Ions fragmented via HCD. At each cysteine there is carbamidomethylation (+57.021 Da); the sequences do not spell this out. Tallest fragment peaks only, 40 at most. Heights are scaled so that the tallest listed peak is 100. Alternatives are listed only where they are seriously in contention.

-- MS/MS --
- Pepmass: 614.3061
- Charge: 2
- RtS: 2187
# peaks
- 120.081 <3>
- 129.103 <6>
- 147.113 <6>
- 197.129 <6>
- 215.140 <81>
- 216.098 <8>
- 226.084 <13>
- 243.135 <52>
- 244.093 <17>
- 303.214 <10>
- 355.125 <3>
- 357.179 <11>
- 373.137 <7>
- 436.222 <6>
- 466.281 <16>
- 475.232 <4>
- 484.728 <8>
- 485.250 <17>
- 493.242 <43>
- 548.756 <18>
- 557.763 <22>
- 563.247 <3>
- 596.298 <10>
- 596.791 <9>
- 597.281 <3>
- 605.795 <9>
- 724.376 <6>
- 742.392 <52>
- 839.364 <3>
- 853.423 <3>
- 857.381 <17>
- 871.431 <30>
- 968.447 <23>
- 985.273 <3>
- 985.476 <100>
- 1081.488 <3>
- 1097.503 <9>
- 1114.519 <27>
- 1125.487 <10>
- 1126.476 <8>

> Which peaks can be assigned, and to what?
120.081 -> imm. F; 129.103 -> y1-H2O; 147.113 -> y1; 215.140 -> a2; 216.098 -> int EN-CO; 226.084 -> int EN-H2O; 243.135 -> b2; 244.093 -> int EN; 303.214 -> y2; 355.125 -> int ENE-H2O; 357.179 -> b3; 373.137 -> int ENE; 436.222 -> y6++; 466.281 -> y3; 484.728 -> y7-NH3++; 493.242 -> y7++; 548.756 -> y8-H2O++; 557.763 -> y8++; 605.795 -> precursor-NH3++; 724.376 -> y5-H2O; 742.392 -> y5; 853.423 -> y6-H2O; 871.431 -> y6; 968.447 -> y7-NH3; 985.476 -> y7; 1081.488 -> b8; 1114.519 -> y8

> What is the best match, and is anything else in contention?
LENEEFYRK
ID confidence: 0.99
Also possible: none

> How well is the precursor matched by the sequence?
Error in ppm: +3.7 (calculated m/z 614.3039).

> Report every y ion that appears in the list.
y1, y2, y3, y5, y6, y7 and y8.

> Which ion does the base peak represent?
At m/z 985.476: y7, corresponding to the last 7 residues (NEEFYRK), charge 1+.

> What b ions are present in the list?
b2, b3 and b8.